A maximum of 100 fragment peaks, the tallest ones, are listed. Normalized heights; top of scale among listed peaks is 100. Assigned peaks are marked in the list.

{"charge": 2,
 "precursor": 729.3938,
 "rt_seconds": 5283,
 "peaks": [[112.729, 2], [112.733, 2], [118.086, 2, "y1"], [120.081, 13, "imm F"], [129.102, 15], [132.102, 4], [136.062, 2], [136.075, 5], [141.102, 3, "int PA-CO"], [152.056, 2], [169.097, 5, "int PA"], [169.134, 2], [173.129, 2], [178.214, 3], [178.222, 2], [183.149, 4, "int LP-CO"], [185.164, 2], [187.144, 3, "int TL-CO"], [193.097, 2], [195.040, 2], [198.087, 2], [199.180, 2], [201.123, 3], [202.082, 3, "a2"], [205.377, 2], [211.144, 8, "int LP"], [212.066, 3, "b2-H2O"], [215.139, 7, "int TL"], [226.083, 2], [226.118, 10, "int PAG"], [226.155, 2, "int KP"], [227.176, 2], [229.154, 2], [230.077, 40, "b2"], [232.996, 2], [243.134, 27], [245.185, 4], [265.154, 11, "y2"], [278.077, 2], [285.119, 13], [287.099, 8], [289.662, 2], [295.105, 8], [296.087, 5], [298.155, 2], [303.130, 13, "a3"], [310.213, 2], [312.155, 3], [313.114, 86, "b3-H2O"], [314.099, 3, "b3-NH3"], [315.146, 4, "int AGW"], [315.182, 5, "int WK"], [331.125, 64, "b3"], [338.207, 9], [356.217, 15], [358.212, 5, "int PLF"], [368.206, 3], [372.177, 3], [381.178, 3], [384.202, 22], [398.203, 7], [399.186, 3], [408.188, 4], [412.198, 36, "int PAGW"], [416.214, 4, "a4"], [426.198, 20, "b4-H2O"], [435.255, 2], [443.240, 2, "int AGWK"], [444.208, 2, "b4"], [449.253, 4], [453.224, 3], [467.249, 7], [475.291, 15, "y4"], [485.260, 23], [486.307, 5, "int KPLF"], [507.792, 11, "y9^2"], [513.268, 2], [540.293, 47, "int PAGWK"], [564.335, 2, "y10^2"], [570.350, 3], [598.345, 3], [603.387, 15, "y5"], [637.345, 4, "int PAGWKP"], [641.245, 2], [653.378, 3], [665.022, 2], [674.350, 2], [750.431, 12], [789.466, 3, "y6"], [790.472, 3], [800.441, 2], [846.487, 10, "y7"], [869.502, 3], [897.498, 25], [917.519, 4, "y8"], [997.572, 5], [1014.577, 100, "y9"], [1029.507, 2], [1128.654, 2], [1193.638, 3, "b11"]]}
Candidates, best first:
* DNTLPAGWKPLFV (0.99)
Modifications: none
Bonds covered: 10 of 12
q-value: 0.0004
Protein: Carbamoyl-phosphate synthase [ammonia], mitochondrial (CPS1, P31327)
Position in protein: 342-354
Observed mass: 1456.773 Da
Residues whose order the peaks leave open: D1-N2, P10-L11

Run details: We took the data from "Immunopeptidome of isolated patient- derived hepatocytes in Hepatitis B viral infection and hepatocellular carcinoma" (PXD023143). Sample from Homo sapiens. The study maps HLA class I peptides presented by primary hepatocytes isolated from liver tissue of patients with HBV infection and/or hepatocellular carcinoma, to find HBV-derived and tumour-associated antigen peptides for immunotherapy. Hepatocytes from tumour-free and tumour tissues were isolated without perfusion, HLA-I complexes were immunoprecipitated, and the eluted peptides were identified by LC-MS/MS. Experimental condition: extract: HLA-I bound peptides (immunoprecipitation). Proteolytic digestion was not part of the sample preparation. Spectra were recorded on Orbitrap Fusion Lumos using HCD fragmentation.